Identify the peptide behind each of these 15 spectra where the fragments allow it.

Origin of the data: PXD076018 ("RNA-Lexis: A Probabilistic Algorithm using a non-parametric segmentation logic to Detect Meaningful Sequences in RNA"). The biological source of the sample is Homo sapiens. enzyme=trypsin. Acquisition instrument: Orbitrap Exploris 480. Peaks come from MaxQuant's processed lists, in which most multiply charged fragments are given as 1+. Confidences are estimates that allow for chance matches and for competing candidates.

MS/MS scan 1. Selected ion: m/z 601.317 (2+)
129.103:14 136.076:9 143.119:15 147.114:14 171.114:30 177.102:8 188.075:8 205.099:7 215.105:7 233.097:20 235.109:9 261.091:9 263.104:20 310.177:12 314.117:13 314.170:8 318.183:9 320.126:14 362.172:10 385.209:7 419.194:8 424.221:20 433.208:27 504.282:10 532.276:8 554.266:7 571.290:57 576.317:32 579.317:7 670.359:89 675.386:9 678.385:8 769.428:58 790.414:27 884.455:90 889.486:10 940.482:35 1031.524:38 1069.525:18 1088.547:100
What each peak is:
| m/z | ion |
|---|---|
| 147.114 | y_1+ |
| 310.177 | y_2+ |
| 424.221 | y_3+ |
| 571.290 | y_4+ |
| 670.359 | y_5+ |
| 769.428 | y_6+ |
| 884.455 | y_7+ |
| 1031.524 | y_8+ |
| 1088.547 | y_9+ |
| 171.114 | b_2+ |
| 318.183 | b_3+ |
| 433.208 | b_4+ |
| 532.276 | b_5+ |
| 129.103 | y_1-H2O+ |
| 554.266 | y_4-NH3+ |
| 143.119 | a_2+ |
| 504.282 | a_5+ |
| 177.102 | internal GF-CO |
| 205.099 | internal GF |
| 215.105 | internal DV |
| 235.109 | internal FD-CO |
| 263.104 | internal FD |
| 314.170 | internal DVV |
| 320.126 | internal GFD |
| 362.172 | internal FDV |
| 419.194 | internal GFDV |
| 136.076 | Imm-Y |
Candidates: {"LGFDVVFNYK": "firm"}

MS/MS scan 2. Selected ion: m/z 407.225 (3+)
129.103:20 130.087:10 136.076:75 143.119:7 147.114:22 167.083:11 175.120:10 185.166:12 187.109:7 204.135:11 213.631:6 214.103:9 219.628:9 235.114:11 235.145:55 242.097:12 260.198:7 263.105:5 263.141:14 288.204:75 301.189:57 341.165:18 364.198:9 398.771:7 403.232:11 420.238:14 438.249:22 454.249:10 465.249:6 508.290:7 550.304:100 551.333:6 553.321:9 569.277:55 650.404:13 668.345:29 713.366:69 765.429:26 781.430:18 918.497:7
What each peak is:
| m/z | ion |
|---|---|
| 147.114 | y_1+ |
| 204.135 | y_2+ |
| 301.189 | y_3+ |
| 438.249 | y_4+ |
| 219.628 | y_4++ |
| 551.333 | y_5+ |
| 650.404 | y_6+ |
| 765.429 | y_7+ |
| 129.103 | y_1-H2O+ |
| 130.087 | y_1-NH3+ |
| 187.109 | y_2-NH3+ |
| 420.238 | y_4-H2O+ |
| 465.249 | internal DVLH |
Candidates: {"[Gln->pyro-Glu]-QMVIDVLHPGK": "good"}

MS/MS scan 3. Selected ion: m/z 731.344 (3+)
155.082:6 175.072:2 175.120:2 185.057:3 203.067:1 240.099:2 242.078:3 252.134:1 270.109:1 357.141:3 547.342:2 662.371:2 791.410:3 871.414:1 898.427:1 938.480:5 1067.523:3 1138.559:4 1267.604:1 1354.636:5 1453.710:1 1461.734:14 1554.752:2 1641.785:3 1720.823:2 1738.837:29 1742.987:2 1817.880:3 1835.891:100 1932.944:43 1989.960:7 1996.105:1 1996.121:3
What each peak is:
| m/z | ion |
|---|---|
| 175.120 | y_1+ |
| 547.342 | y_4+ |
| 662.371 | y_5+ |
| 791.410 | y_6+ |
| 938.480 | y_7+ |
| 1067.523 | y_8+ |
| 1138.559 | y_9+ |
| 1267.604 | y_10+ |
| 1354.636 | y_11+ |
| 1453.710 | y_12+ |
| 1554.752 | y_13+ |
| 1641.785 | y_14+ |
| 1738.837 | y_15+ |
| 1835.891 | y_16+ |
| 1932.944 | y_17+ |
| 1989.960 | y_18+ |
| 203.067 | b_2+ |
| 357.141 | b_4+ |
| 1720.823 | y_15-H2O+ |
| 1817.880 | y_16-H2O+ |
| 185.057 | b_2-H2O+ |
| 242.078 | b_3-H2O+ |
| 175.072 | a_2+ |
| 155.082 | internal GP |
| 252.134 | internal GPP |
Candidates: {"DSGPPPSTVSEAEFEDIMKR": "firm"}

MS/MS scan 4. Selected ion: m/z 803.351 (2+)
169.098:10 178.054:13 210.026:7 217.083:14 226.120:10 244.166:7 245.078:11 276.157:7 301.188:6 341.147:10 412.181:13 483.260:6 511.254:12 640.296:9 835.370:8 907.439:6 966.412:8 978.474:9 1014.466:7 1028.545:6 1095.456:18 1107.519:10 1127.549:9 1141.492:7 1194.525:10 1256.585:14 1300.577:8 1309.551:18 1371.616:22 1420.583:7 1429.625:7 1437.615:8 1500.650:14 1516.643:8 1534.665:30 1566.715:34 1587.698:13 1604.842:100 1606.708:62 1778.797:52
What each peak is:
| m/z | ion |
|---|---|
| 835.370 | y_7+ |
| 966.412 | y_8+ |
| 1095.456 | y_9+ |
| 1194.525 | y_10+ |
| 1309.551 | y_11+ |
| 1437.615 | y_12+ |
| 1534.665 | y_13+ |
| 169.098 | b_2+ |
| 412.181 | b_4+ |
| 511.254 | b_5+ |
| 640.296 | b_6+ |
| 1014.466 | b_9+ |
| 1127.549 | b_10+ |
| 1256.585 | b_11+ |
| 1371.616 | b_12+ |
| 1500.650 | b_13+ |
| 217.083 | y_2-H2O+ |
| 1420.583 | y_12-NH3+ |
| 1516.643 | y_13-H2O+ |
| 483.260 | a_5+ |
| 341.147 | internal PQD |
Candidates: {"APQDVEMKDLEDES": "firm"}

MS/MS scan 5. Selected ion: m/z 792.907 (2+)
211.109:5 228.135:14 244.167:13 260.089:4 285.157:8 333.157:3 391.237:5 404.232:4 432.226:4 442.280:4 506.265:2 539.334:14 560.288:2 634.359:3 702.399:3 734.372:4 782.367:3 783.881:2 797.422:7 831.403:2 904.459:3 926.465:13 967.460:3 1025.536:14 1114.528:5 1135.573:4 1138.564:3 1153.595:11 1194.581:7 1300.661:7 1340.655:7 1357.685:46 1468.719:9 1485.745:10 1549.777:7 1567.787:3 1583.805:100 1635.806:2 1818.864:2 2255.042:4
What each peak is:
| m/z | ion |
|---|---|
| 244.167 | y_2+ |
| 391.237 | y_3+ |
| 506.265 | y_4+ |
| 634.359 | y_5+ |
| 797.422 | y_6+ |
| 926.465 | y_7+ |
| 1025.536 | y_8+ |
| 1153.595 | y_9+ |
| 1300.661 | y_10+ |
| 1357.685 | y_11+ |
| 1485.745 | y_12+ |
| 228.135 | b_2+ |
| 285.157 | b_3+ |
| 432.226 | b_4+ |
| 560.288 | b_5+ |
| 1194.581 | b_10+ |
| 1340.655 | y_11-NH3+ |
| 1468.719 | y_12-NH3+ |
| 734.372 | y_12-H2O++ |
| 211.109 | b_2-NH3+ |
| 404.232 | a_4+ |
| 333.157 | internal QGF |
Candidates: {"VQGFQVEYKDFPK": "firm"}

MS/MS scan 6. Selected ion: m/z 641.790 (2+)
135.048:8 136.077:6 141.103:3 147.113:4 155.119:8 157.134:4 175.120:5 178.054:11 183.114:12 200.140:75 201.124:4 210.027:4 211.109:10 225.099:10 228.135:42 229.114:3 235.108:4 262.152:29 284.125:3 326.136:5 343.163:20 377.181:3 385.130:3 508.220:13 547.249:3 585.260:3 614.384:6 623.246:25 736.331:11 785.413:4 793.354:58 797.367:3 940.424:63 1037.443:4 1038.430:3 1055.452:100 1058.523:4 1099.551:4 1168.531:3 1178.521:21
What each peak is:
| m/z | ion |
|---|---|
| 175.120 | y_1+ |
| 262.152 | y_2+ |
| 377.181 | y_3+ |
| 508.220 | y_4+ |
| 623.246 | y_5+ |
| 736.331 | y_6+ |
| 793.354 | y_7+ |
| 940.424 | y_8+ |
| 1055.452 | y_9+ |
| 1168.531 | y_10+ |
| 228.135 | b_2+ |
| 343.163 | b_3+ |
| 547.249 | b_5+ |
| 1037.443 | y_9-H2O+ |
| 1038.430 | y_9-NH3+ |
| 211.109 | b_2-NH3+ |
| 326.136 | b_3-NH3+ |
| 200.140 | a_2+ |
Candidates: {"NLDFGIDMDSR": "firm"}

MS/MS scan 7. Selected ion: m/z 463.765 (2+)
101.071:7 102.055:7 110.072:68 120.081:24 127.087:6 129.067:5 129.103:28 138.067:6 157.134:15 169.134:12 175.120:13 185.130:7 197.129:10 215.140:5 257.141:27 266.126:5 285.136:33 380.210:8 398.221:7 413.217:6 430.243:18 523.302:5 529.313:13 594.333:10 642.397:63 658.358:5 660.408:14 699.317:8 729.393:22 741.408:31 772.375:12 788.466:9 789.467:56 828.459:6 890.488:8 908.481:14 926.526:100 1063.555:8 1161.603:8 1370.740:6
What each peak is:
| m/z | ion |
|---|---|
| 175.120 | y_1+ |
| 430.243 | y_4+ |
| 529.313 | y_5+ |
| 642.397 | y_6+ |
| 789.467 | y_7+ |
| 285.136 | b_2+ |
| 398.221 | b_3+ |
| 413.217 | y_4-NH3+ |
| 380.210 | b_3-H2O+ |
| 257.141 | a_2+ |
| 926.526 | precursor+ |
| 169.134 | internal VP-CO |
| 197.129 | internal VP |
| 110.072 | Imm-H |
| 120.081 | Imm-F |
Candidates: {"HFIVPASR": "good"}

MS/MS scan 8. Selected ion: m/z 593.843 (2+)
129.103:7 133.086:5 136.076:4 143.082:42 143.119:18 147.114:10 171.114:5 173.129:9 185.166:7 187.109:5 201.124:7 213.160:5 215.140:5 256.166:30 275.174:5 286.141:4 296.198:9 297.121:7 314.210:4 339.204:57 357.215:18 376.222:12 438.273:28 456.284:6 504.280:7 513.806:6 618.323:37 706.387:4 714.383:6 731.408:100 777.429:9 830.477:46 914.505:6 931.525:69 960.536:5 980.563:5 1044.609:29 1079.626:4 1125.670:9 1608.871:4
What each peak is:
| m/z | ion |
|---|---|
| 618.323 | y_5+ |
| 731.408 | y_6+ |
| 830.477 | y_7+ |
| 357.215 | b_3+ |
| 456.284 | b_4+ |
| 714.383 | y_6-NH3+ |
| 339.204 | b_3-H2O+ |
| 438.273 | b_4-H2O+ |
| 201.124 | a_2+ |
| 185.166 | internal VL-CO |
| 213.160 | internal VL |
| 296.198 | internal LSI-H2O |
| 314.210 | internal LSI |
Candidates: {"EVKVLSIDQR": "good"}

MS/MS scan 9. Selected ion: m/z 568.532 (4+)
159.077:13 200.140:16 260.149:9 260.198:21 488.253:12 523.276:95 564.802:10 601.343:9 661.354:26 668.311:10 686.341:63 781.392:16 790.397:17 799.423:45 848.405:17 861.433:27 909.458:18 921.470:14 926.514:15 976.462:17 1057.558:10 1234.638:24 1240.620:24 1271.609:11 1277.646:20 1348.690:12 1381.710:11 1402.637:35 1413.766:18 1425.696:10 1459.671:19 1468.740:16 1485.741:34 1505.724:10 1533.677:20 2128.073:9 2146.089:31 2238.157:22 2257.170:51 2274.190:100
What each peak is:
| m/z | ion |
|---|---|
| 523.276 | y_5+ |
| 686.341 | y_6+ |
| 799.423 | y_7+ |
| 488.253 | b_4+ |
| 601.343 | b_5+ |
| 848.405 | b_7+ |
Candidates: {"MKVELC[Carbamidomethyl]SFSGYK[Acetyl]IYPGHGR": "fair", "[Acetyl]-MKVELC[Carbamidomethyl]SFSGYKIYPGHGR": "speculative"}
The site of the modification is ambiguous.

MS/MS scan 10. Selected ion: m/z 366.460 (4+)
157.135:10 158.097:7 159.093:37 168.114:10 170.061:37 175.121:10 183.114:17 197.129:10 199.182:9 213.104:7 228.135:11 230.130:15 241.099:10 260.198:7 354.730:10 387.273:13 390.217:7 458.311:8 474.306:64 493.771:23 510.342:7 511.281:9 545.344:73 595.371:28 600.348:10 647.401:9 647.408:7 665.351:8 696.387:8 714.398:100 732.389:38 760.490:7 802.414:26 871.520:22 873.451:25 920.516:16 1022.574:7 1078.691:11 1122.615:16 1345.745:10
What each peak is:
| m/z | ion |
|---|---|
| 260.198 | y_2+ |
| 510.342 | y_4+ |
| 647.401 | y_5+ |
| 760.490 | y_6+ |
| 920.516 | y_7+ |
| 511.281 | y_8++ |
| 1122.615 | y_9+ |
| 228.135 | b_2+ |
| 1345.745 | y_11-H2O+ |
Candidates: {"VQLTTC[Carbamidomethyl]IHHIIK": "good"}

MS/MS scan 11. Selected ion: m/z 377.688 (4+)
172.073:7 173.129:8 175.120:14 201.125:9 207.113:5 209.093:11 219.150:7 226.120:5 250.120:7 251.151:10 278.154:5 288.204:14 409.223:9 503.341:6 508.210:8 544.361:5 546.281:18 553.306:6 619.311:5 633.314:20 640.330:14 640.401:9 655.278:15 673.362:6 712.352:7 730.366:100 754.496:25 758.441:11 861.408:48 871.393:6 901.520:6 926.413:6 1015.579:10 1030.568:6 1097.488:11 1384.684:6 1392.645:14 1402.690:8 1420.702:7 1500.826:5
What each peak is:
| m/z | ion |
|---|---|
| 175.120 | y_1+ |
| 288.204 | y_2+ |
| 619.311 | y_5+ |
| 1420.702 | y_11+ |
| 1402.690 | y_11-H2O+ |
| 633.314 | b_5-H2O+ |
| 207.113 | a_2+ |
Candidates: {"SFRPYHTTDDLR": "good"}

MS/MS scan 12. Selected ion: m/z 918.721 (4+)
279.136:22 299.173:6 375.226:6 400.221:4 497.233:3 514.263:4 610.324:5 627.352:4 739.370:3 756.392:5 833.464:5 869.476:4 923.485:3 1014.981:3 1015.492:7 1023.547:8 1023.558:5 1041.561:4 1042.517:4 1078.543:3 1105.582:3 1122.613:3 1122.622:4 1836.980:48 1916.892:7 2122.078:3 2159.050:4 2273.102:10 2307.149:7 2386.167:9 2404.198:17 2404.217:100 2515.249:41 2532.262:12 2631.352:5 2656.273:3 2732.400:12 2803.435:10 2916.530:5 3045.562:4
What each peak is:
| m/z | ion |
|---|---|
| 375.226 | y_3+ |
| 2122.078 | y_17+ |
| 2307.149 | y_19+ |
| 2404.198 | y_20+ |
| 2532.262 | y_21+ |
| 2631.352 | y_22+ |
| 2732.400 | y_23+ |
| 2803.435 | y_24+ |
| 2916.530 | y_25+ |
| 3045.562 | y_26+ |
| 299.173 | b_3+ |
| 400.221 | b_4+ |
| 514.263 | b_5+ |
| 627.352 | b_6+ |
| 756.392 | b_7+ |
| 869.476 | b_8+ |
| 1041.561 | b_10+ |
| 2386.167 | y_20-H2O+ |
| 2515.249 | y_21-NH3+ |
| 497.233 | b_5-NH3+ |
| 610.324 | b_6-NH3+ |
| 739.370 | b_7-NH3+ |
| 923.485 | b_9-NH3+ |
| 1023.547 | b_10-H2O+ |
| 1122.613 | b_11-H2O+ |
Candidates: {"LNATNIELATVQPGQNFHMFTKEELEEVIKDI": "good"}

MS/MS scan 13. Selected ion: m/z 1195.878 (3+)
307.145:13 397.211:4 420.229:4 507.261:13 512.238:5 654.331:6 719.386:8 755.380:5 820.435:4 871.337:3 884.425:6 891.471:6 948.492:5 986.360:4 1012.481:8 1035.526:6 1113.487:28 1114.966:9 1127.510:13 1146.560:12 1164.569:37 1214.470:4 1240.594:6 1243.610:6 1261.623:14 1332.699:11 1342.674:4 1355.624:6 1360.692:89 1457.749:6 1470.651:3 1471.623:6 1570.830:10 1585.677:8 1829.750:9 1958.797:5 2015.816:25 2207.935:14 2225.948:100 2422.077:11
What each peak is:
| m/z | ion |
|---|---|
| 307.145 | y_2+ |
| 420.229 | y_3+ |
| 507.261 | y_4+ |
| 654.331 | y_5+ |
| 755.380 | y_6+ |
| 884.425 | y_7+ |
| 1012.481 | y_8+ |
| 1127.510 | y_9+ |
| 1240.594 | y_10+ |
| 1355.624 | y_11+ |
| 1470.651 | y_12+ |
| 1585.677 | y_13+ |
| 1829.750 | y_15+ |
| 1958.797 | y_16+ |
| 2015.816 | y_17+ |
| 2225.948 | y_19+ |
| 1113.487 | y_19++ |
| 2422.077 | y_21+ |
| 719.386 | b_7+ |
| 820.435 | b_8+ |
| 891.471 | b_9+ |
| 948.492 | b_10+ |
| 1035.526 | b_11+ |
| 1164.569 | b_12+ |
| 1261.623 | b_13+ |
| 1360.692 | b_14+ |
| 1457.749 | b_15+ |
| 1570.830 | b_16+ |
| 2207.935 | y_19-H2O+ |
| 1146.560 | b_12-H2O+ |
| 1243.610 | b_13-H2O+ |
| 1342.674 | b_14-H2O+ |
| 1332.699 | a_14+ |
| 397.211 | internal PIGE |
| 512.238 | internal PIGED |
Candidates: {"SQGPVHITAGSEPVPIGEDEDDDLDQETFSIC[Carbamidomethyl]K": "firm"}

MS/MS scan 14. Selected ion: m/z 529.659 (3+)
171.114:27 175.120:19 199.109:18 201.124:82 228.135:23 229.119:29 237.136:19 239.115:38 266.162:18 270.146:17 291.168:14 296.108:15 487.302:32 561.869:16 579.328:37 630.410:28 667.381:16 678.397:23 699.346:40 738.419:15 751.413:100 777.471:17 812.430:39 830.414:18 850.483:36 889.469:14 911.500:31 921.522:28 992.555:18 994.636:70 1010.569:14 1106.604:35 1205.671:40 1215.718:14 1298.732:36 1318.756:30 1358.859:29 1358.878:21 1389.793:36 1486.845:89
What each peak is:
| m/z | ion |
|---|---|
| 994.636 | y_10+ |
| 561.869 | y_11++ |
| 1358.859 | y_13+ |
| 229.119 | b_2+ |
| 201.124 | a_2+ |
Candidates: {"DIVHKPGPIVLTVAK": "good"}

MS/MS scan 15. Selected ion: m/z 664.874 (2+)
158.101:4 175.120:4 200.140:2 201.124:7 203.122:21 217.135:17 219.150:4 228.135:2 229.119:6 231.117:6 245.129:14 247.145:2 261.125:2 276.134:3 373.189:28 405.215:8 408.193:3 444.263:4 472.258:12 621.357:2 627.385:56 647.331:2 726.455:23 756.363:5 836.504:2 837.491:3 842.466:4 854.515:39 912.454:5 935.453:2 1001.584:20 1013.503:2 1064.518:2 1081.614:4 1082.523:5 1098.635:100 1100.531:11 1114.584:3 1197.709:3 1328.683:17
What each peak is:
| m/z | ion |
|---|---|
| 175.120 | y_1+ |
| 627.385 | y_5+ |
| 726.455 | y_6+ |
| 854.515 | y_7+ |
| 1001.584 | y_8+ |
| 1098.635 | y_9+ |
| 1197.709 | y_10+ |
| 231.117 | b_2+ |
| 836.504 | y_7-H2O+ |
| 837.491 | y_7-NH3+ |
| 1081.614 | y_9-NH3+ |
| 203.122 | a_2+ |
| 200.140 | internal QV-CO |
| 217.135 | internal PF-CO |
| 228.135 | internal QV |
| 245.129 | internal PF |
| 276.134 | internal FQ |
| 373.189 | internal PFQ |
| 472.258 | internal VPFQ |
Candidates: {"MVPFQVPEILR": "firm"}